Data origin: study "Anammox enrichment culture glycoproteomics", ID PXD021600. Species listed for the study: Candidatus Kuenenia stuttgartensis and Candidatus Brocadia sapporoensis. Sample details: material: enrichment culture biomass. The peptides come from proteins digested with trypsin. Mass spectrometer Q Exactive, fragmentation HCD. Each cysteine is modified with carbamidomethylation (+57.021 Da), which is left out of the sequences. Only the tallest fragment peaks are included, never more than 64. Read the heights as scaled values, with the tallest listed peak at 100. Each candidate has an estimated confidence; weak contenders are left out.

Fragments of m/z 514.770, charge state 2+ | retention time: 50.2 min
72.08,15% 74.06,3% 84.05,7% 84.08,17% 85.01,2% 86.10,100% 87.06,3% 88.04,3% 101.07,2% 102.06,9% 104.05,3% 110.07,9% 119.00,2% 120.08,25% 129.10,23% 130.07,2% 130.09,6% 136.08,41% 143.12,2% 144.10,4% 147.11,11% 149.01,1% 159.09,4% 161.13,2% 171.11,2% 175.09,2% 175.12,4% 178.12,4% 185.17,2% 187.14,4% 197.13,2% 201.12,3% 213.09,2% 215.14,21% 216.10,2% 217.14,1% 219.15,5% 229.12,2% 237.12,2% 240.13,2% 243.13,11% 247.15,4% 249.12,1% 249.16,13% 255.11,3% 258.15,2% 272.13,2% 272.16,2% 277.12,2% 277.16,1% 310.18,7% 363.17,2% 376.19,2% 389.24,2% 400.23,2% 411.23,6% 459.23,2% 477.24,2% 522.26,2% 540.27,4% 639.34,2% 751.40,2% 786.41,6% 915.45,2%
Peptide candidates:
- IEFVETYK, 99%
Chemical formula: C49H73N9O15
Calculated mass: 1027.5226 Da
Explained intensity: 76%
Measured neutral mass: 1027.525 Da
Stretches of unproven order: none
Fragment matches:
- imm(V), 72.08
- imm(T), 74.06
- imm(E-H2O), 84.05
- imm(K-NH3), 84.08
- imm(L/I), 86.10
- imm(E), 102.06
- imm(F), 120.08
- y1-H2O, 129.10
- y1-NH3, 130.09
- imm(Y), 136.08
- y1, 147.11
- internal VE-CO, 201.12
- a2, 215.14
- internal FV-CO, 219.15
- internal VE, 229.12
- b2, 243.13
- internal FV, 247.15
- internal EF-CO, 249.12
- internal EF, 277.12
- y2, 310.18
- internal EFV, 376.19
- y3, 411.23
- internal FVET, 477.24
- y4-H2O, 522.26
- y4, 540.27
- y5, 639.34
- y6, 786.41
- y7, 915.45